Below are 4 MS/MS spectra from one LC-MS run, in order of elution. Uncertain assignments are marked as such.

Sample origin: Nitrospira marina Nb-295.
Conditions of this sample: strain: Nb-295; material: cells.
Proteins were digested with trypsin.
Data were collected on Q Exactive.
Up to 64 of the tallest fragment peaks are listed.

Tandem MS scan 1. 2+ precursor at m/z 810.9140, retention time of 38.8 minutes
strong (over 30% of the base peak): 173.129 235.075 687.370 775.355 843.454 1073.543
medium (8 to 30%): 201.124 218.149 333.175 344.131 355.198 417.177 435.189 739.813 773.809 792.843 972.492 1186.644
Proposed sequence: VVSM[Oxidation]ITEGVPEKDAK via the M+2 peak
Confidence in the match: 90%
Other contenders: nothing close
Assigned peaks:
y2: 218.15
y3: 333.18
y6: 687.37
y8: 843.45
y9: 972.49
y10: 1073.54
y2-NH3: 201.12
internal SM[Oxidation]: 235.08
internal PEK: 355.20

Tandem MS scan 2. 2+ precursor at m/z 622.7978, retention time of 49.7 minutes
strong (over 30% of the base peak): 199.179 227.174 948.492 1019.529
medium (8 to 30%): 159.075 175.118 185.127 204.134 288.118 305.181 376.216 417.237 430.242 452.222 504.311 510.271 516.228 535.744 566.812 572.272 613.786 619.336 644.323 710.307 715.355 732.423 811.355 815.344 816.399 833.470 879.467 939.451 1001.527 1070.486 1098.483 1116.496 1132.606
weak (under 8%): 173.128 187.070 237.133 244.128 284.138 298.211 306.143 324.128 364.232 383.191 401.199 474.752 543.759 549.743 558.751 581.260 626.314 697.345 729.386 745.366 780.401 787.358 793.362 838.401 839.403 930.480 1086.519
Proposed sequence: TGFTKEEPWK, carrying a sodium ion in place of a proton (+21.982 Da) at an undetermined site
Confidence in the match: 90%
Other contenders: nothing close
Assigned peaks:
y3: 430.24
y4: 581.26
y5: 710.31
y6: 838.40
y7: 939.45
y8: 1086.52
y8^2: 543.76
y9^2: 572.27
b2: 159.08
b3: 306.14
b7: 815.34
b9: 1098.48
b9^2: 549.74
a7: 787.36
a9: 1070.49
precursor-H2O^2: 613.79
y6 13C: 839.40

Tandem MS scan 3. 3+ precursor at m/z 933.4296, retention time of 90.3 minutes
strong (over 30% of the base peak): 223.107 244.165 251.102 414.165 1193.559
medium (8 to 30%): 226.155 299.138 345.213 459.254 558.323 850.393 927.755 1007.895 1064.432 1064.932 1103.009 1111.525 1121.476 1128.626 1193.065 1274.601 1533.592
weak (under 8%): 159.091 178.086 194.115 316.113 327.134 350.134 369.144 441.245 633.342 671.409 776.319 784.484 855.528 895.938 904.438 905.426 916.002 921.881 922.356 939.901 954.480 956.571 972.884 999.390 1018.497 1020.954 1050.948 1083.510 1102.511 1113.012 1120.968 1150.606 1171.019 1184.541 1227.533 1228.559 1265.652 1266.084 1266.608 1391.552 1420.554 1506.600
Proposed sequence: SYYYGEEVGYWNHGDTALIVNTPK plus a sodium ion in place of a proton (+21.982 Da), site not determined
Confidence in the match: 90%
Other contenders: nothing close
Assigned peaks:
y2: 244.17
y3: 345.21
y4: 459.25
y5: 558.32
y6: 671.41
y7: 784.48
y8: 855.53
y9: 956.57
y11: 1128.63
y12^2: 633.34
y18^2: 1018.50
y20^2: 1111.53
y21^2: 1193.07
y22^2: 1274.60
b2: 251.10
b3: 414.17
b12: 1533.59
b17^2: 1007.90
b18^2: 1064.43
b19^2: 1120.97
b21^2: 1227.53
y2-H2O: 226.16
y4-H2O: 441.25
y20-H2O^2: 1102.51
y20-NH3^2: 1103.01
y21-NH3^2: 1184.54
y22-NH3^2: 1266.08
b17-NH3^2: 999.39
a2: 223.11
precursor-NH3^3: 927.76
internal YY-CO: 299.14
internal YY: 327.13
internal YGE: 350.13
W immonium: 159.09
b18^2 13C: 1064.93
b19^2 13C: 1121.48
y21^2 13C: 1193.56

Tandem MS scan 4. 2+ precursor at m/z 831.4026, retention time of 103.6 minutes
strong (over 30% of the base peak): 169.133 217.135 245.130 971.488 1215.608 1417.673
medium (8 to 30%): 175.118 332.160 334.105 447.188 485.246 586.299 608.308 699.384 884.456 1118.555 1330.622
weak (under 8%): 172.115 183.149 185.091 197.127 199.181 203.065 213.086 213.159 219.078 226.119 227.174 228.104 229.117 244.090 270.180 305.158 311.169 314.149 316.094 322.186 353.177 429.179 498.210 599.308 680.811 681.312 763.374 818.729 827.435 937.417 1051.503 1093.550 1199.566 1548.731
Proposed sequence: unassigned